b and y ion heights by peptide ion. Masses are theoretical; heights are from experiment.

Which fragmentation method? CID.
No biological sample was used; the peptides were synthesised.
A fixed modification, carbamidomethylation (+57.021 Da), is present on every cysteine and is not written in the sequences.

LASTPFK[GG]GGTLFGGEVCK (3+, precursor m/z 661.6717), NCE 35
272.160 <0.04> "b3"
307.143 <0.03> "y2"
373.208 <0.08> "b4"
398.687 <0.10> "y7(2+)"
406.212 <0.04> "y3"
430.237 <0.01> "b7(2+)"
455.229 <0.07> "y8(2+)"
458.748 <0.02> "b8(2+)"
470.261 <0.02> "b5"
487.259 <0.03> "b9(2+)"
505.752 <0.02> "y9(2+)"
534.263 <0.02> "y10(2+)"
535.254 <0.04> "y4"
537.783 <0.05> "b10(2+)"
562.774 <0.07> "y11(2+)"
592.276 <0.17> "y5"
594.325 <0.35> "b11(2+)"
617.329 <0.06> "b6"
683.843 <0.03> "y12(2+)"
696.370 <0.07> "b13(2+)"
724.880 <0.01> "b14(2+)"
757.377 <0.03> "y13(2+)"
789.402 <0.04> "b15(2+)"
796.366 <0.62> "y7"
805.903 <0.38> "y14(2+)"
838.936 <0.04> "b16(2+)"
856.427 <0.14> "y15(2+)"
859.467 <0.05> "b7"
899.943 <1.00> "y16(2+)"
909.450 <0.10> "y8"
916.489 <0.02> "b8"
918.951 <0.04> "b17(2+)"
935.462 <0.08> "y17(2+)"
973.510 <0.01> "b9"
1074.558 <0.04> "b10"
1124.541 <0.02> "y11"
1187.642 <0.03> "b11"

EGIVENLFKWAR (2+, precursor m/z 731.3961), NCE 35
246.156 <0.21> "y2"
300.155 <0.19> "b3"
399.224 <0.13> "b4"
432.235 <1.00> "y3"
467.767 <0.08> "y7(2+)"
528.266 <0.15> "b5"
532.288 <0.08> "y8(2+)"
560.330 <0.02> "y4"
581.822 <0.64> "y9(2+)"
608.822 <0.03> "b10(2+)"
638.364 <0.12> "y10(2+)"
642.309 <0.07> "b6"
644.340 <0.07> "b11(2+)"
666.875 <0.18> "y11(2+)"
755.393 <0.01> "b7"
902.462 <0.02> "b8"
934.526 <0.99> "y7"
1030.557 <0.51> "b9"
1063.568 <0.96> "y8"
1162.637 <0.38> "y9"
1216.636 <0.20> "b10"
1287.673 <0.28> "b11"
1332.742 <0.01> "y11"

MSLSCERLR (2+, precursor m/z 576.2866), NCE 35
175.119 <0.29> "y1"
219.080 <0.15> "b2"
287.177 <0.05> "y4(2+)"
288.203 <0.43> "y2"
332.164 <0.09> "b3"
367.192 <0.12> "y5(2+)"
410.708 <0.29> "y6(2+)"
419.196 <0.09> "b4"
432.689 <0.03> "b7(2+)"
444.304 <1.00> "y3"
467.250 <0.43> "y7(2+)"
489.231 <0.06> "b8(2+)"
510.766 <0.31> "y8(2+)"
708.269 <0.09> "b6"
733.377 <0.11> "y5"
820.409 <0.22> "y6"
864.370 <0.51> "b7"
933.493 <0.06> "y7"
977.454 <0.71> "b8"
1020.526 <0.03> "y8"

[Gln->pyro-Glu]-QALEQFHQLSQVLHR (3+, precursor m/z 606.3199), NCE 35
175.119 <0.02> "y1"
213.135 <0.02> "y3(2+)"
262.669 <0.02> "y4(2+)"
296.160 <0.16> "b3"
312.178 <0.17> "y2"
326.698 <0.03> "y5(2+)"
370.214 <0.11> "y6(2+)"
425.262 <0.64> "y3"
426.756 <0.06> "y7(2+)"
483.227 <0.09> "b8(2+)"
490.785 <0.09> "y8(2+)"
524.330 <0.42> "y4"
539.769 <0.29> "b9(2+)"
553.262 <0.06> "b5"
559.315 <0.52> "y9(2+)"
583.285 <0.16> "b10(2+)"
632.849 <0.50> "y10(2+)"
647.315 <0.03> "b11(2+)"
652.389 <0.32> "y5"
696.849 <1.00> "b12(2+)"
700.330 <0.11> "b6"
739.421 <0.41> "y6"
753.391 <0.11> "b13(2+)"
761.400 <0.63> "y12(2+)"
817.942 <0.05> "y13(2+)"
821.920 <0.14> "b14(2+)"
837.389 <0.07> "b7"
852.505 <0.08> "y7"
853.460 <0.03> "y14(2+)"
965.448 <0.23> "b8"
980.564 <0.05> "y8"
1078.532 <0.16> "b9"
1165.564 <0.04> "b10"
1293.622 <0.07> "b11"
1392.691 <0.02> "b12"
1505.775 <0.01> "b13"

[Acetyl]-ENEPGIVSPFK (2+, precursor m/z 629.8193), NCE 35
286.103 <0.07> "b2"
294.181 <0.01> "y2"
374.224 <0.01> "y7(2+)"
391.234 <0.13> "y3"
415.146 <0.41> "b3"
422.750 <0.06> "y8(2+)"
478.266 <0.83> "y4"
487.271 <0.02> "y9(2+)"
512.199 <0.04> "b4"
544.293 <0.30> "y10(2+)"
569.220 <0.05> "b5"
577.334 <0.27> "y5"
682.304 <0.25> "b6"
690.419 <0.04> "y6"
747.440 <0.06> "y7"
781.373 <0.72> "b7"
844.493 <1.00> "y8"
868.405 <0.07> "b8"
973.535 <0.04> "y9"
1087.578 <0.02> "y10"
1112.526 <0.04> "b10"

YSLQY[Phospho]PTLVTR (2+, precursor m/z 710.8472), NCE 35
251.103 <0.03> "b2"
276.167 <0.13> "y2"
343.713 <0.01> "y6(2+)"
364.187 <0.01> "b3"
375.235 <0.19> "y3"
488.319 <0.04> "y4"
492.245 <0.10> "b4"
529.258 <0.32> "y8(2+)"
585.800 <0.89> "y9(2+)"
589.367 <0.03> "y5"
629.316 <0.12> "y10(2+)"
686.420 <1.00> "y6"
735.275 <0.29> "b5"
929.449 <0.61> "y7"
933.375 <0.01> "b7"
1046.459 <0.09> "b8"
1057.508 <0.04> "y8"
1145.528 <0.10> "b9"
1170.592 <0.04> "y9"
1246.576 <0.01> "b10"

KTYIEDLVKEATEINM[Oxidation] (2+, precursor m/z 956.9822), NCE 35
280.096 <0.13> "y2"
393.180 <0.22> "y3"
481.763 <0.01> "b8(2+)"
506.297 <0.11> "b4"
522.223 <0.05> "y4"
545.811 <0.02> "b9(2+)"
582.302 <0.03> "y10(2+)"
610.332 <0.02> "b10(2+)"
623.271 <0.18> "y5"
635.340 <0.13> "b5"
645.851 <0.01> "b11(2+)"
694.308 <0.14> "y6"
696.374 <0.02> "b12(2+)"
704.337 <0.05> "y12(2+)"
750.367 <0.42> "b6"
760.879 <0.15> "y13(2+)"
817.438 <0.45> "b14(2+)"
823.350 <0.15> "y7"
842.411 <0.04> "y14(2+)"
863.451 <0.36> "b7"
874.459 <1.00> "b15(2+)"
962.519 <0.44> "b8"
1050.514 <0.25> "y9"
1090.614 <0.27> "b9"
1163.598 <0.27> "y10"
1219.657 <0.23> "b10"
1278.625 <0.22> "y11"
1290.694 <0.50> "b11"
1391.742 <0.25> "b12"
1407.667 <0.17> "y12"
1520.751 <0.49> "y13"
1633.868 <0.59> "b14"
1683.815 <0.06> "y14"
1747.911 <0.02> "b15"
1784.862 <0.03> "y15"